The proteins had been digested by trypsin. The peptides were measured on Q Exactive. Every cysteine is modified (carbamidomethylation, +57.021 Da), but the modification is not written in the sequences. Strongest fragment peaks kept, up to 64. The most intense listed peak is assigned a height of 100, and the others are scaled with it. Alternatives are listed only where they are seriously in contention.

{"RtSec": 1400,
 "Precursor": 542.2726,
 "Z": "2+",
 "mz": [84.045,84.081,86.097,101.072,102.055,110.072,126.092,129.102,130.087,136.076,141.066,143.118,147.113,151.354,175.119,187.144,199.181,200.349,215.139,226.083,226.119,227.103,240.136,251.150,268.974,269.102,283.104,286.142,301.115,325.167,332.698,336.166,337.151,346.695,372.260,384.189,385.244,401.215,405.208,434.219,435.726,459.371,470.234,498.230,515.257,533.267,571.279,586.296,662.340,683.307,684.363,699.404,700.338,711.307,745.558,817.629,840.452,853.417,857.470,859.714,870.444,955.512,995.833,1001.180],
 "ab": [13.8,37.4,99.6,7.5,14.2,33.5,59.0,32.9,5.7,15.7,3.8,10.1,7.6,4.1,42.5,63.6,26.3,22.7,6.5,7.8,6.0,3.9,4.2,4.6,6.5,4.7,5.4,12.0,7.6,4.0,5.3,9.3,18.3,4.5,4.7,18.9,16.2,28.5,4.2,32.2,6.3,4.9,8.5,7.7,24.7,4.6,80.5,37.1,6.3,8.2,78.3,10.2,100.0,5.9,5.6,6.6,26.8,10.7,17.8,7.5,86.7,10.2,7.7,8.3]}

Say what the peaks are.
86.097 → Imm-L/I
571.279 → y4
684.363 → y5
175.119 → y1
110.072 → Imm-H
434.219 → y3
840.452 → y7
102.055 → a1
84.045 → Imm-E-H2O
286.142 → y4++
226.083 → b2-H2O
301.115 → b3
283.104 → b3-H2O
533.267 → precursor-H2O++

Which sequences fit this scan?
ENGVLHCVR (confidence 0.99)

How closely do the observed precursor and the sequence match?
Calc. m/z 542.2718, error +1.4 ppm.

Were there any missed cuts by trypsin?
No.

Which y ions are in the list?
y1, y3, y4, y5 and y7.